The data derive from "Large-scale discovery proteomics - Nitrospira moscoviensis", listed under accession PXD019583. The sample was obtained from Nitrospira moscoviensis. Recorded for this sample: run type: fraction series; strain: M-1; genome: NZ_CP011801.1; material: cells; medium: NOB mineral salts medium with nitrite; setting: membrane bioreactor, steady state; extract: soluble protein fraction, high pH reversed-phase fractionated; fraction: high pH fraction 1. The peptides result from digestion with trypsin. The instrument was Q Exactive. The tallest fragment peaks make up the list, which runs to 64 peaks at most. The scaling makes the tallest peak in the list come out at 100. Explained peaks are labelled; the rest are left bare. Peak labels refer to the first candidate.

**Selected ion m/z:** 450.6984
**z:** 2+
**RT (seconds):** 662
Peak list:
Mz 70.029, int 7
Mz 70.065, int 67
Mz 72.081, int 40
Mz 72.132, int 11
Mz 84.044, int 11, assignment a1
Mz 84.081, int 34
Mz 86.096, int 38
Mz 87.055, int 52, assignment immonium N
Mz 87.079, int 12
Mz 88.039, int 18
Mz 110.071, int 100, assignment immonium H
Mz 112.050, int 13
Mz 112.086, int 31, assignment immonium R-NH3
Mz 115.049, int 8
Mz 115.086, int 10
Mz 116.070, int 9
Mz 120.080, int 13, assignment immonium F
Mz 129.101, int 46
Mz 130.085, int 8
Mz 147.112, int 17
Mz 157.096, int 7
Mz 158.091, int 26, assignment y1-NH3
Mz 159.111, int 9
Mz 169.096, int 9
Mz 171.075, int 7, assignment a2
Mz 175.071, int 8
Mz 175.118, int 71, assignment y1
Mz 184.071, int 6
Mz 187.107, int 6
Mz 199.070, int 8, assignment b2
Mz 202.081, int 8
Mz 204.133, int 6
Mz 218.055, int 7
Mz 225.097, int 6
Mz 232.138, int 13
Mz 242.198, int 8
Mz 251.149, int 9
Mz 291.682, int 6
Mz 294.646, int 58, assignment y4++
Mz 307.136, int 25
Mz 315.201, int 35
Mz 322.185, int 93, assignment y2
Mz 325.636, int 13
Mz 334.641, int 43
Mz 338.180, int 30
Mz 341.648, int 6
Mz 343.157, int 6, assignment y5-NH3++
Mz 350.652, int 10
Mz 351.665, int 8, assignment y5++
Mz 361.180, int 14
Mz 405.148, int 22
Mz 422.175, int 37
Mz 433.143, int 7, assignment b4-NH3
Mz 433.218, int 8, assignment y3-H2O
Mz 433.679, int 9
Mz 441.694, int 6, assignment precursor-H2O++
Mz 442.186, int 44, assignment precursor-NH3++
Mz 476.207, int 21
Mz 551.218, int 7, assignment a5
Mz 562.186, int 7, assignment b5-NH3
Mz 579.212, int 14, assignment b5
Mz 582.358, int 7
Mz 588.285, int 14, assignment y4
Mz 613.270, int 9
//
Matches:
1. [Gln->pyro-Glu]-QSNHEFR [probable, 90%]
Formula: C38H53N13O13; Theoretical neutral mass: 899.3886 Da; Explained intensity: 45%; Cleavages seen: 4 of 6; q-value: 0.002; From protein: DUF465 domain-containing protein (NITMOv2_1470, A0A0K2GBD3); Species: Nitrospira moscoviensis; Order not shown by the fragments: Q1-S2, H4-E5